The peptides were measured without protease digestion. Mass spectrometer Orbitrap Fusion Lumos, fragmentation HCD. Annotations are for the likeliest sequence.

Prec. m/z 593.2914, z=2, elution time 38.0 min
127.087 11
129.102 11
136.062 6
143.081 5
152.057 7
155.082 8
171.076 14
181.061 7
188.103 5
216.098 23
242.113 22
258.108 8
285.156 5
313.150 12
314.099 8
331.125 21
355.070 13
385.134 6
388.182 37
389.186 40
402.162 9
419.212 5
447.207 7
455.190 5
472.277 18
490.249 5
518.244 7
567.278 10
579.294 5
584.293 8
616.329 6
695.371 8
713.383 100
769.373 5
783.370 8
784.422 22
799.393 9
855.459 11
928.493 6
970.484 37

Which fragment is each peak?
{"y4": 472.277, "y6 +GS": 616.329, "y7 +P": 713.383, "y8 +A": 784.422, "y9 +A": 855.459, "y10 +D": 970.484, "b2 +SQ": 216.098, "b3 +D": 331.125, "b4 +A": 402.162, "y1-H2O": 129.102, "y7-H2O": 695.371, "b3-NH3": 314.099, "b4-NH3": 385.134, "b5-H2O": 455.190, "a2": 188.103, "int. PG-CO": 127.087, "int. AA": 143.081, "int. PG": 155.082, "int. PGS": 242.113, "int. DAA": 258.108, "int. APGS": 313.150, "int. PGSPLD": 567.278}

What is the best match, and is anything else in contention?
SQDAAPGSPLDK [high]

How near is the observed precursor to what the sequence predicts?
That is an error of +0.8 ppm, since the calculated m/z is 593.2909.

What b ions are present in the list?
b2, b3 and b4.

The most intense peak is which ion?
Peak m/z 713.383 -> y7: the last 7 residues (PGSPLDK), charge 1+.

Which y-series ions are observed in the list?
y4, y6, y7, y8, y9 and y10.